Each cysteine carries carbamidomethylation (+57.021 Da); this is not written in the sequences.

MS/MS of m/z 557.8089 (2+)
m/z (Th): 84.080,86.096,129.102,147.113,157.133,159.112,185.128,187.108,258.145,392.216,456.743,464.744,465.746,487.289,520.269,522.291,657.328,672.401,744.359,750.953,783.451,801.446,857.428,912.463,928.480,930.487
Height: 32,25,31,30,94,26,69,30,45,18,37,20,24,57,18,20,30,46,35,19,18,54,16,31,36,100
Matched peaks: 930.487 (y9) | 157.133 (a2) | 185.128 (b2) | 487.289 (y5) | 801.446 (y8) | 672.401 (y7) | 456.743 (y9-H2O 2+) | 84.080 (imm. K-NH3) | 129.102 (y1-H2O) | 147.113 (y1) | 86.096 (imm. L/I) | 465.746 (y9 2+) | 522.291 (y10 2+) | 392.216 (y8-H2O 2+)
Proposed peptides: {"ALEEGKPATAK": "99%"}
Mods: none
Precursor mass error: +0.2 ppm
Explained intensity: 66%
Cleavages seen: 6 of 10
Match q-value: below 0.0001
Residues whose order the peaks leave open: G5-K6, P7-A10
Apparently also in the isolation window: SVAISHGTGASK [z=2] - 187.108 (b2) | 258.145 (b3) | 520.269 (y6) | 657.328 (y7) | 744.359 (y8) | 928.480 (y10)

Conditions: Sample organism: Toxoplasma gondii ME49. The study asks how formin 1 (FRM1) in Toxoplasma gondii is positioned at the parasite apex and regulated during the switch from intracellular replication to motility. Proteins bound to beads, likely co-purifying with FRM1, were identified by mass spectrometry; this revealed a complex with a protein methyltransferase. The digest was prepared with trypsin. The mass spectrometer was Orbitrap Eclipse.